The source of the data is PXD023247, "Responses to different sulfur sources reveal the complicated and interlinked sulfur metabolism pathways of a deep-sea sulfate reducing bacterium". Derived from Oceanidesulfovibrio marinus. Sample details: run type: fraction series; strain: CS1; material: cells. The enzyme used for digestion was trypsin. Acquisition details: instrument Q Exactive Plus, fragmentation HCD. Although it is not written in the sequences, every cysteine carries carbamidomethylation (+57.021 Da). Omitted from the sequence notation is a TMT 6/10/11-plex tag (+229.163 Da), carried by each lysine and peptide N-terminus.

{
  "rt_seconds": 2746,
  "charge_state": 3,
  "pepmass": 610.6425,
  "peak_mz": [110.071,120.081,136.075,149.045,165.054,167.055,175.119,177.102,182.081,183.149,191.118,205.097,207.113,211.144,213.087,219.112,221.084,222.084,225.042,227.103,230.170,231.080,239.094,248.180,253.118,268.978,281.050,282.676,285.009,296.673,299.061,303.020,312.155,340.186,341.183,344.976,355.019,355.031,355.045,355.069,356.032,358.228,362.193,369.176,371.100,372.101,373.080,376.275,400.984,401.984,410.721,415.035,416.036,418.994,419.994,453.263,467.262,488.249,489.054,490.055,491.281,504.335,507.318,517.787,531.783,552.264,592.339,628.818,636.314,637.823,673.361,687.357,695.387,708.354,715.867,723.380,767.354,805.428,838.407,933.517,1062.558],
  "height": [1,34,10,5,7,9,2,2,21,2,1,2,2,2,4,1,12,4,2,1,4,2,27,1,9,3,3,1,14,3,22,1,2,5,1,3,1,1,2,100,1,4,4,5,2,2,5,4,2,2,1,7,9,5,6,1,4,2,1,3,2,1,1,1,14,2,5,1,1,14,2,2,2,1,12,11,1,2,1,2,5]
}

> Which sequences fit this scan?
#1 QPHMPIEPDVGFAY, probability 0.99

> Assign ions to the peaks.
Imm-H (110.071); Imm-F (120.081); Imm-Y (136.075); y1 (182.081); whole tag (230.170); y2 (253.118); b3^2 (296.673); internal PDV (312.155); internal PIE (340.186); b1 (358.228); b4^2 (362.193); internal PDVG (369.176); b5^2 (410.721); b6^2 (467.262); b7^2 (531.783); internal PIEPD (552.264); b3 (592.339); b9-H2O^2 (628.818); b9^2 (637.823); b10^2 (687.357); a4 (695.387); b11^2 (715.867); b4 (723.380); b6 (933.517); b7 (1062.558)

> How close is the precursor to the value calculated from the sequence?
The expected m/z is 610.6413, making the error +2.0 ppm.